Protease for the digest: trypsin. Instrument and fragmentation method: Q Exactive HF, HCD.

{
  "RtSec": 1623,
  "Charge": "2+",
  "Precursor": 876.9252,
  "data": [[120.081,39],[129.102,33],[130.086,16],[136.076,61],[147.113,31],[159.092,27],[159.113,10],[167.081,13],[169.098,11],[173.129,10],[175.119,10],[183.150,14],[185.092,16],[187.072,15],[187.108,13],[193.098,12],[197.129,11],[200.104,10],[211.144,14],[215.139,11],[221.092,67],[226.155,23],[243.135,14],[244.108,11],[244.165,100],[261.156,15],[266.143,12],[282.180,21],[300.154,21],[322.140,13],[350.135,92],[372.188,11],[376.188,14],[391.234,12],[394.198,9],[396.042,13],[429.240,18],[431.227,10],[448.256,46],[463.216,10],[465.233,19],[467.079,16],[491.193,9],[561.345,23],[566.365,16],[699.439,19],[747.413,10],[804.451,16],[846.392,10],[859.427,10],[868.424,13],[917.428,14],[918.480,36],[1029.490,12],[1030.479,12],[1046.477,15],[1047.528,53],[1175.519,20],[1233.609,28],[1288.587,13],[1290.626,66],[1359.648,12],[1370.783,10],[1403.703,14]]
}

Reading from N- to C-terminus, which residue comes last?
Lysine [K].

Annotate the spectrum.
y(1) +K at 147.113; y(2) +P at 244.165; y(3) +F at 391.234; y(4) +G at 448.256; y(5) +L at 561.345; y(6) +W at 747.413; y(7) +G at 804.451; y(8) +N at 918.480; y(9) +E at 1047.528; y(10) +W at 1233.609; y(11) +G at 1290.626; y(12) +L at 1403.703; b(2) +YG at 221.092; b(3) +E at 350.135; b(4) +L at 463.216; y(1)-H2O at 129.102; y(1)-NH3 at 130.086; y(2)-H2O at 226.155; y(4)-NH3 at 431.227; a(2) at 193.098; a(3) at 322.140; int(GE) at 187.072; int(EL-CO) at 215.139; int(EL) at 243.135; int(GW) at 244.108; int(GEL) at 300.154; immonium F at 120.081; immonium Y at 136.076; immonium W at 159.092

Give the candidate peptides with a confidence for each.
1) YGELGWENGWLGFPK: 0.99

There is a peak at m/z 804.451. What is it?
The peak at m/z 804.451 is the ion y(7), which here means the last 7 residues (GWLGFPK), charge 1+.

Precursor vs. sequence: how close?
The calculated m/z comes out at 876.9227, for an error of +2.9 ppm.